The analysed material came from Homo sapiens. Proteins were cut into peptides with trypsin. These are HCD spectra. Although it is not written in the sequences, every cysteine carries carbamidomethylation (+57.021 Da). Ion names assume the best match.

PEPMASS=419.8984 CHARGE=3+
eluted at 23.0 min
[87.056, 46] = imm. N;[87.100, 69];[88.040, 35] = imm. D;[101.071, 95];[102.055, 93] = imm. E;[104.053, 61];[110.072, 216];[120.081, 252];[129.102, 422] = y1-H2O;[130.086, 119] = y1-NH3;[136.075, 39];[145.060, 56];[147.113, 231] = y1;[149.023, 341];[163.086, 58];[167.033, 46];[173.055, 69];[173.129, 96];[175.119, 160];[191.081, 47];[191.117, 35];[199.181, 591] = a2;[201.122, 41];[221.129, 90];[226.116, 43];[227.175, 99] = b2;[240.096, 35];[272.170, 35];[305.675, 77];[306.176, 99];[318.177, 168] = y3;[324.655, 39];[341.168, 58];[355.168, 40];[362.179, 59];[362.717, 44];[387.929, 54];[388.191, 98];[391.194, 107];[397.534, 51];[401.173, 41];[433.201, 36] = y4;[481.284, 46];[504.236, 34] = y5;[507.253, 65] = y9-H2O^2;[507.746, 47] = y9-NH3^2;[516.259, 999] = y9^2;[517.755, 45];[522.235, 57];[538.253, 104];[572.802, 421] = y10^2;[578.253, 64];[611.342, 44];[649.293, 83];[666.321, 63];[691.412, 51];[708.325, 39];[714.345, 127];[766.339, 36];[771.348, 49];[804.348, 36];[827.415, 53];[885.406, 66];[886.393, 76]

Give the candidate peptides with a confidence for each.
#1 LIIREEADGNK (confident)

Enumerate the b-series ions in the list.
b2.

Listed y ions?
y1, y3, y4, y5, y9 and y10.

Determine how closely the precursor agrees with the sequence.
With a calculated m/z of 419.8981, the error comes to +0.7 ppm.